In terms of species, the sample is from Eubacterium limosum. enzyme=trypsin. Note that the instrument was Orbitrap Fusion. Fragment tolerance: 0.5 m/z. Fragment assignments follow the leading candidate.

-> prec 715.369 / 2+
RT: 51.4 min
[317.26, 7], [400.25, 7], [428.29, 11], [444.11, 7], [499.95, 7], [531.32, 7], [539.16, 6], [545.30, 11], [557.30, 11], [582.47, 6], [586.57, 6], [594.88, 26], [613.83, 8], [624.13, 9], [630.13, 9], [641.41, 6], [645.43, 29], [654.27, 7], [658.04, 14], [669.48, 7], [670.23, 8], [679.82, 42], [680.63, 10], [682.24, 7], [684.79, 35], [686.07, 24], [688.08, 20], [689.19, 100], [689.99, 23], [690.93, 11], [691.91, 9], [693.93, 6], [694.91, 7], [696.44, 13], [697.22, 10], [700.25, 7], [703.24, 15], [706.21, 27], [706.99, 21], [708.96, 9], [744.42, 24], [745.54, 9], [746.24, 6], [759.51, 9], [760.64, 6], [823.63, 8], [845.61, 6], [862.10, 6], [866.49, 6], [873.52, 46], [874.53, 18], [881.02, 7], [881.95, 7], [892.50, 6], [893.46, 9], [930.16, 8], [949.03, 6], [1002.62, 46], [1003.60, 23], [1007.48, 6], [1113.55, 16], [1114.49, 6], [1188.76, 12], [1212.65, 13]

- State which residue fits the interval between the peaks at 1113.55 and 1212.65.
  The two peaks differ by 99.10; this matches valine (V), residue mass 99.07.

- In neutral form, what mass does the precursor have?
  1428.723 Da, from (m/z − 1.00728) × 2.

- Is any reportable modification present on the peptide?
  No, there is none to report.

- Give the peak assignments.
  317.26 y3 +VAK, 531.32 y5 +DV, 645.43 y6 +N, 744.42 y7 +V, 873.52 y8 +E, 1002.62 y9 +E, 1188.76 y10 +W, 594.88 y10^2+, 428.29 b4, 557.30 b5 +E, 1113.55 b10, 1212.65 b11 +V, 539.16 b5-H2O, 400.25 a4, 745.54 y7 iso1, 874.53 y8 iso1, 1003.60 y9 iso1, 1114.49 b10 iso1

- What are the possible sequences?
  LGAWEEVNDVVAK
Conf.: confident

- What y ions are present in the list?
  y3, y5, y6, y7, y8, y9 and y10.

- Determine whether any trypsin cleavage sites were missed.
  None were missed.

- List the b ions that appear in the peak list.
  b4, b5, b10 and b11.

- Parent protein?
  CO-methylating acetyl-CoA synthase (acsB, A0AAC9W319), residues 547 to 559 (other genes whose proteins hold it: 1).